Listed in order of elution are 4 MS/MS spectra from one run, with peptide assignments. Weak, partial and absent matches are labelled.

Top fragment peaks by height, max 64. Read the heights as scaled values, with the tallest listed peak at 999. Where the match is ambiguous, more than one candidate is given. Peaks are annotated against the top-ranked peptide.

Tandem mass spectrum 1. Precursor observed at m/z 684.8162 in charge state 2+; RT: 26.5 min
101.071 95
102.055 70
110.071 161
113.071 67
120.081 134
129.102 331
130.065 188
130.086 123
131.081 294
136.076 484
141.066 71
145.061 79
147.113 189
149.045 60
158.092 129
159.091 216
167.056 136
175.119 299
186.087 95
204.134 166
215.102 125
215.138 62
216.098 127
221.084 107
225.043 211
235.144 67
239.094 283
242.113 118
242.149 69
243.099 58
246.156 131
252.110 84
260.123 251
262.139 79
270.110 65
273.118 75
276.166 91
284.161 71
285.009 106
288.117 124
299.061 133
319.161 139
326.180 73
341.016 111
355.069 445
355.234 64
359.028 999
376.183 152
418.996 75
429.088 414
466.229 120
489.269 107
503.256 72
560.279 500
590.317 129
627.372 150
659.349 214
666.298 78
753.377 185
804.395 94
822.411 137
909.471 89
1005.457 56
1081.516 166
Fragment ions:
| m/z | ion |
|---|---|
| 136.076 | imm. Y |
| 129.102 | y1-H2O+ |
| 131.081 | a1+ |
| 260.123 | a2+ |
| 147.113 | y1+ |
| 753.377 | y6+ |
| 1081.516 | y10+ |
| 376.183 | y3+ |
| 590.317 | y5+ |
| 288.117 | b2+ |
| 130.086 | y1-NH3+ |
| 489.269 | y4+ |
| 909.471 | y8+ |
| 262.139 | y2+ |
| 102.055 | imm. E |
| 270.110 | b2-H2O+ |
Sequence: (+57.02)-TEGDGVYTLNDK (toss-up, 55%) / TE(+57.02)GDGVYTLNDK (long shot, 15%)

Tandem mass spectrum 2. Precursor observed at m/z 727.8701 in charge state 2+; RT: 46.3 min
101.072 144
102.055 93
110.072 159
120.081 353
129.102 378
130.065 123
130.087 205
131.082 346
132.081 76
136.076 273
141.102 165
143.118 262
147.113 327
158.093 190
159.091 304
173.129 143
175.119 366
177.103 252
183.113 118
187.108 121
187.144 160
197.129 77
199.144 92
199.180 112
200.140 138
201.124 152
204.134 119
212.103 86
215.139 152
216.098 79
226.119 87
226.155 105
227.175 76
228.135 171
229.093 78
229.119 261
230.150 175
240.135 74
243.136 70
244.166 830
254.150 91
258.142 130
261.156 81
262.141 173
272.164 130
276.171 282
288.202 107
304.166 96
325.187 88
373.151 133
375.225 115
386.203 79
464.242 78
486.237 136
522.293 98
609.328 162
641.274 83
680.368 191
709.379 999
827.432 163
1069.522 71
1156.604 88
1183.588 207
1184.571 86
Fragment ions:
| m/z | ion |
|---|---|
| 244.166 | a2+ |
| 129.102 | y1-H2O+ |
| 120.081 | imm. F |
| 131.082 | a1+ |
| 147.113 | y1+ |
| 1183.588 | y10+ |
| 130.087 | y1-NH3+ |
| 680.368 | y6+ |
| 262.141 | y2+ |
| 827.432 | y7+ |
| 609.328 | y5+ |
| 101.072 | imm. Q |
| 272.164 | b2+ |
| 375.225 | y3+ |
| 522.293 | y4+ |
| 254.150 | b2-H2O+ |
| 386.203 | b3+ |
| 1069.522 | y9+ |
Sequence: (+57.02)-TLNNQFASFIDK (likely, 65%)

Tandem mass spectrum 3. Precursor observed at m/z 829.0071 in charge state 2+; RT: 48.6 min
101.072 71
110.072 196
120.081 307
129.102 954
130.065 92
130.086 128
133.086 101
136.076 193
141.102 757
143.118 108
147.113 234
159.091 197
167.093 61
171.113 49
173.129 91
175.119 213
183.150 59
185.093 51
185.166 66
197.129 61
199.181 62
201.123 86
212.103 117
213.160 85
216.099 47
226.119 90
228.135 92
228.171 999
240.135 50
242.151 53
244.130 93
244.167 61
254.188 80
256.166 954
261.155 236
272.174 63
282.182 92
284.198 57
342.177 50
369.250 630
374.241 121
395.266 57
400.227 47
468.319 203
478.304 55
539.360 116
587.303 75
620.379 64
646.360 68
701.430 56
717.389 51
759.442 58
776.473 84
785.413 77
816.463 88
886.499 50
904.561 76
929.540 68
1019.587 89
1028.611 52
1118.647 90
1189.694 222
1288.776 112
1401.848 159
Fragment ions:
| m/z | ion |
|---|---|
| 228.171 | a2+ |
| 129.102 | a1+ |
| 256.166 | b2+ |
| 369.250 | b3+ |
| 120.081 | imm. F |
| 261.155 | y2+ |
| 147.113 | y1+ |
| 1189.694 | y11+ |
| 468.319 | b4+ |
| 1401.848 | y13+ |
| 130.086 | y1-NH3+ |
| 374.241 | y3+ |
| 539.360 | b5+ |
| 1288.776 | y12+ |
| 143.118 | VA-CO internal |
| 244.130 | y2-NH3+ |
| 228.135 | LN internal |
| 1118.647 | y10+ |
| 1019.587 | y9+ |
| 213.160 | VL internal |
| 776.473 | y7+ |
| 904.561 | y8+ |
| 185.166 | VL-CO internal |
| 620.379 | y5+ |
| 759.442 | y7-NH3+ |
| 284.198 | LVA internal |
| 701.430 | y13++ |
| 171.113 | VA internal |
Sequence: (+57.02)-VVLVAVDKGVFVLNK (likely, 70%)

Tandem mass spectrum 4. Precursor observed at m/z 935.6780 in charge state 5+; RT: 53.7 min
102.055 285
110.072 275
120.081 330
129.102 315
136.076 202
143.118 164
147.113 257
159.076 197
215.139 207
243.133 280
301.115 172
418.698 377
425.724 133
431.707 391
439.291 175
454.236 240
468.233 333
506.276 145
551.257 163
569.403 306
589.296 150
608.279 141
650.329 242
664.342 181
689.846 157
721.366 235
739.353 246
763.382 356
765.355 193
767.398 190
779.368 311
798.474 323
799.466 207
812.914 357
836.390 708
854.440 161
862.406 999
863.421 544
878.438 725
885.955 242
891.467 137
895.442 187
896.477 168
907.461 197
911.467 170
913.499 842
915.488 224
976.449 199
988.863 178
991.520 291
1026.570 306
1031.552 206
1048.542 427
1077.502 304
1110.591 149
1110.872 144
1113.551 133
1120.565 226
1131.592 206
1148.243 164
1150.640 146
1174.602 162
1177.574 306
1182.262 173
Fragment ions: none
Sequence: no peptide assigned

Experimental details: Protease: trypsin. Spectra from Q Exactive HF-X.